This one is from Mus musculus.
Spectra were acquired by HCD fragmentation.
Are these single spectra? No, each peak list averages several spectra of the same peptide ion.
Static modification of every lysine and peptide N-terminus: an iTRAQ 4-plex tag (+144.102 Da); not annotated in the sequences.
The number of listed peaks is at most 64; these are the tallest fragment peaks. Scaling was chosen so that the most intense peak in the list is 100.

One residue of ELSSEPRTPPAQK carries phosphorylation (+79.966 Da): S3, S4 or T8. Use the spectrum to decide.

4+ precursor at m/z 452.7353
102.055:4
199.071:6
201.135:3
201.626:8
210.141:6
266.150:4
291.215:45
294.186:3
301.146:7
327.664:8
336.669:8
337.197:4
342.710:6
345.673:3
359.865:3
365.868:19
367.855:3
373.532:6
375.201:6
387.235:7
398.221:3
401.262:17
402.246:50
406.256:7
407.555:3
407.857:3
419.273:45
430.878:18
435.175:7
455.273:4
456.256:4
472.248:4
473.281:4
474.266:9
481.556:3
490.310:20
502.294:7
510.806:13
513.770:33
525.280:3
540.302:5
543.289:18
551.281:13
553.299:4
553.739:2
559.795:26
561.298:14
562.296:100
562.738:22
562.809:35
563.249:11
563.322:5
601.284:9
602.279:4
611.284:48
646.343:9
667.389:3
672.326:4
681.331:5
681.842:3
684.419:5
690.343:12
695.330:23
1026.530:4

Localization to T8 is in line with y8^2 at 559.795, b4 at 561.298 and b5 at 690.343; localization to S4 is not. Modification at T8 explains y8^2 at 559.795, b4 at 561.298 and b5 at 690.343; modification at S3 does not. Result: site T8, ELSSEPRT[Phospho]PPAQK.

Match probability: 99%
Assigned peaks:
y1: 291.215
y2: 419.273
y2^2: 210.141
y3: 490.310
y4^2: 294.186
y5: 684.419
y5^2: 342.710
y8^2: 559.795
y8^3: 373.532
b2: 387.235
b3: 474.266
b4: 561.298
b5: 690.343
b7^2: 472.248
b9^2: 611.284
b11^2: 695.330
y2-H2O: 401.262
y2-NH3: 402.246
y2-NH3^2: 201.626
y3-NH3: 473.281
y5-NH3: 667.389
y8-H3PO4^2: 510.806
y8-NH3^2: 551.281
b3-H2O: 456.256
b4-H2O: 543.289
b5-H2O: 672.326
b8-H3PO4: 1026.530
b8-H3PO4^2: 513.770
b9-H3PO4^2: 562.296
b9-H2O^2: 602.279
b11-H3PO4^2: 646.343
int(PPA): 266.150
int(PRT[Phospho]): 435.175
Imm-E: 102.055